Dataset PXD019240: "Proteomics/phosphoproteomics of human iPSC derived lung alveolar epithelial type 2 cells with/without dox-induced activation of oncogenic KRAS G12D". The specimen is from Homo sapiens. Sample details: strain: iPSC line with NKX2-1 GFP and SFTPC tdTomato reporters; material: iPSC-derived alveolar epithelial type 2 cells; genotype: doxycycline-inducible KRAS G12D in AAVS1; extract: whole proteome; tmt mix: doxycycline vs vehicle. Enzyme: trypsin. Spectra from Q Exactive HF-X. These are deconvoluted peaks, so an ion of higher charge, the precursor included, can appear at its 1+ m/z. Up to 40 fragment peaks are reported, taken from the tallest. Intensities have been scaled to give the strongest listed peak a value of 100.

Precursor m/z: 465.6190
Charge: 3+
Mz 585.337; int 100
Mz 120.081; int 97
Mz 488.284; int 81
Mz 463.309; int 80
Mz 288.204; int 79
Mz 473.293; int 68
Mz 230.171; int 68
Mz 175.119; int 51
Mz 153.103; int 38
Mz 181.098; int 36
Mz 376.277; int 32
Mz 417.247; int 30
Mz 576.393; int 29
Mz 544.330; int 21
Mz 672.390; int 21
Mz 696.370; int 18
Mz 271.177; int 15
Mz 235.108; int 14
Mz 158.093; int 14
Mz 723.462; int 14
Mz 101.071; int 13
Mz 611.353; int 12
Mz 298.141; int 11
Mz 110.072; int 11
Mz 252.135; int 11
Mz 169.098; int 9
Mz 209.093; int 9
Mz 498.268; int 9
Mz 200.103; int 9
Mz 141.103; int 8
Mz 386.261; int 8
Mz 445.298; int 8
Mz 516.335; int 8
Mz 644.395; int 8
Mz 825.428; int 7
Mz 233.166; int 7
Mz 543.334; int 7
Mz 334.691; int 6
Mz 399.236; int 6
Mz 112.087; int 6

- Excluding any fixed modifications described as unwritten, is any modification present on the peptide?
  Affirmative: a TMT 6/10/11-plex tag on K2 and a TMT 6/10/11-plex tag on K8.

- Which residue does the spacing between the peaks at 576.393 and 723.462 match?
  The match is phenylalanine (F): gap 147.069, residue mass 147.068.

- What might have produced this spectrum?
  DK[TMT6plex]AQFLSK[TMT6plex]
Match confidence: 99%
Next best: none

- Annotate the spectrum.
  376.277,y1 +K[TMT6plex]
463.309,y2 +S
576.393,y3 +L
723.462,y4 +F
473.293,b2 +DK[TMT6plex]
544.330,b3 +A
672.390,b4 +Q
445.298,a2
516.335,a3
644.395,a4
101.071,imm Q
120.081,imm F
230.171,whole tag

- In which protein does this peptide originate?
  Filamin A-interacting protein 1-like (FILIP1L, Q4L180), residues 668 to 675.

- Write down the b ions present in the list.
  b2, b3 and b4.

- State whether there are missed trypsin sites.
  The count is 1, after K2.

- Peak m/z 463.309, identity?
  The peak at m/z 463.309 comes from y2, that is, the last 2 residues (SK), charge 1+.